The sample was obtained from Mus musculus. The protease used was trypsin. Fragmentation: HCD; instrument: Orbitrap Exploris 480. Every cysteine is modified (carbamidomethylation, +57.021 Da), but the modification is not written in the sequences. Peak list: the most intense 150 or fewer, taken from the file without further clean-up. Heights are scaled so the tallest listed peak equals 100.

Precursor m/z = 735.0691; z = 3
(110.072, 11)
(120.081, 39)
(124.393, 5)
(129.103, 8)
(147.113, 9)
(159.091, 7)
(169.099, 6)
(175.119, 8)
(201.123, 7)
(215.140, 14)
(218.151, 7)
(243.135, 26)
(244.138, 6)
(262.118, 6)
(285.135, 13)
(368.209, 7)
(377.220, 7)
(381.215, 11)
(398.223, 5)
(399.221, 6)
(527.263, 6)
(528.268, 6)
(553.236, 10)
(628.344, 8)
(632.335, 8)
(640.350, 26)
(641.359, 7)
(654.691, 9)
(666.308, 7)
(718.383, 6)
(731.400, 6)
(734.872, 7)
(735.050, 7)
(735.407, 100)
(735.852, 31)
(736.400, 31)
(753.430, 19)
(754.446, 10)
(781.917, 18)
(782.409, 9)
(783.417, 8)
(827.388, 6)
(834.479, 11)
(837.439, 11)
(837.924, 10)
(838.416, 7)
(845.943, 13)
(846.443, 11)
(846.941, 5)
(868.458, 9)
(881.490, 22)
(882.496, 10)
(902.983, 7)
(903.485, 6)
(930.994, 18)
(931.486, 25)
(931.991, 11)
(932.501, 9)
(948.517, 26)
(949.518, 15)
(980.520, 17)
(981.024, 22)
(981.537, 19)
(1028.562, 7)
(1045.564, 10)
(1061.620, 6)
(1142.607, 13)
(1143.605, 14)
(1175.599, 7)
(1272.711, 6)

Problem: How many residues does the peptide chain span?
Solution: The peptide is 19 residues long.

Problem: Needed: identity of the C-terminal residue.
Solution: Lysine [K].

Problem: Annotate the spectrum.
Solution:
- y1, 147.113
- y2, 218.151
- y3, 381.215
- y7^2, 368.209
- y8, 834.479
- y9, 948.517
- y10, 1061.620
- b2, 285.135
- b3, 398.223
- b4, 527.263
- b5, 640.350
- b6, 753.430
- b6^2, 377.220
- b7, 881.490
- b8, 1028.562
- b9, 1142.607
- b10^2, 628.344
- y1-H2O, 129.103
- y2-NH3, 201.123
- y7-NH3, 718.383
- y9-NH3, 931.486
- b16-H2O^2, 902.983
- internal PA, 169.099
- internal LE-CO, 215.140
- internal LE, 243.135
- internal FN, 262.118
- immonium H, 110.072
- immonium F, 120.081
- internal LE isotope, 244.138
- b7 isotope, 882.496
- b16-H2O^2 isotope, 903.485
- y9 isotope, 949.518
- b9 isotope, 1143.605

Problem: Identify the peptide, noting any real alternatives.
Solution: HFLELLQFNINVPASVYAK (99%)

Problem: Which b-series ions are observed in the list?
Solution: b2, b3, b4, b5, b6, b7, b8, b9 and b10.